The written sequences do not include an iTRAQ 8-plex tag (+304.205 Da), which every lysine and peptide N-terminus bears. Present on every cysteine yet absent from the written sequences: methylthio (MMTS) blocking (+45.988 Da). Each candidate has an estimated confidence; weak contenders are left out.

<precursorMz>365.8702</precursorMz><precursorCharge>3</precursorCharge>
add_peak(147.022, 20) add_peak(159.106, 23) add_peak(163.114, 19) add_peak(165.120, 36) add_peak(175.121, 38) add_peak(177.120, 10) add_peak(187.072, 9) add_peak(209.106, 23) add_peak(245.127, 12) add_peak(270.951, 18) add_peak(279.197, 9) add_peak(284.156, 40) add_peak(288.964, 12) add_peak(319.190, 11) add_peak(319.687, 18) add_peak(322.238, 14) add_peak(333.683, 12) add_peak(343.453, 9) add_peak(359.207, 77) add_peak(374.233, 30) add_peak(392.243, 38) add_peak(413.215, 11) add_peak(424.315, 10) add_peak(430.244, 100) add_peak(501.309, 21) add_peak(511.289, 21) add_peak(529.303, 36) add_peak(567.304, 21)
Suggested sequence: SHHAPSR 98%
PTMs: only the fixed ones | Formula: C39[13C]7H74N17[15N]O13 | Precursor error: -0.0 ppm | Neutral mass: 1094.589 Da
Assignments:
| m/z | ion |
|---|---|
| 175.12 | y1 |
| 209.11 | HA internal |
| 245.13 | y2-NH3 |
| 284.16 | y5^2+ |
| 333.68 | b3^2+ |
| 359.21 | y3 |
| 392.24 | b1 |
| 413.22 | y4-NH3 |
| 430.24 | y4 |
| 501.31 | a2 |
| 511.29 | b2-H2O |
| 529.30 | b2 |
| 567.30 | y5 |

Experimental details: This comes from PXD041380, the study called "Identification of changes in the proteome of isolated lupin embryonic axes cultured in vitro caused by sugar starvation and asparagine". Organisms in this study: Lupinus albus and Lupinus mutabilis. Sample conditions: material: embryonic axes; time: 96 h in vitro culture; medium: Heller medium. Cleavage enzyme: trypsin. Source instrument: Q Exactive.